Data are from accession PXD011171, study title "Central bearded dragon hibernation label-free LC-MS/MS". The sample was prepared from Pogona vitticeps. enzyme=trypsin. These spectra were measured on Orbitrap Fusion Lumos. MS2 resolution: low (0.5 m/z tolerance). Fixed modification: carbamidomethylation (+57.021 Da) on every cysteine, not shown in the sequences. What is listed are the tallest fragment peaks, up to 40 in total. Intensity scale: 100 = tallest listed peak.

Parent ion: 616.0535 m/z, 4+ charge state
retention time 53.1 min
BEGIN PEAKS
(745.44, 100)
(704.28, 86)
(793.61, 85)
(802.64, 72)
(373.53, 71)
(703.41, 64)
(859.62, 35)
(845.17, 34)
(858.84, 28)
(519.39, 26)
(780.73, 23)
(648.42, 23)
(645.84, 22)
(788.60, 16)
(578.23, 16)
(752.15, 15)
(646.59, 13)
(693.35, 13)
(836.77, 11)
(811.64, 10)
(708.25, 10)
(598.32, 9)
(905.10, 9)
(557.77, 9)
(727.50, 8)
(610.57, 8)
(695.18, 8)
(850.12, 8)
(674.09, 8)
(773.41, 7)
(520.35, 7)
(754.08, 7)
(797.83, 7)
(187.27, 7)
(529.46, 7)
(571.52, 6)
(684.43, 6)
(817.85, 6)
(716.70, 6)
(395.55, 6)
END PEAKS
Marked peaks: b2 at 187.27 | y6++ at 373.53 | y4 at 519.39 | y4 isotope at 520.35 | b5 at 571.52 | b11++ at 645.84 | y5 at 648.42 | b12++ at 703.41 | b6 at 727.50 | y6 at 745.44 | b13++ at 752.15 | b14-H2O++ at 793.61 | b14++ at 802.64 | b15-H2O++ at 850.12 | b15++ or y15-H2O++ at 858.84
Matches:
1. SVIRDRGPMYDDPTLPEGWTR [0.99]
Modified residues: none | Monoisotopic mass: 2460.1856 Da | Error: -0.3 ppm | Cleavages seen: 10 of 20 | Protein: Methyl-CpG-binding protein 2 (MECP2, A0A6J0TKF3) | Protein's organism: Pogona vitticeps | Residues the ladder does not order: S1-V2, I3-D5, G7-D11, G18-R21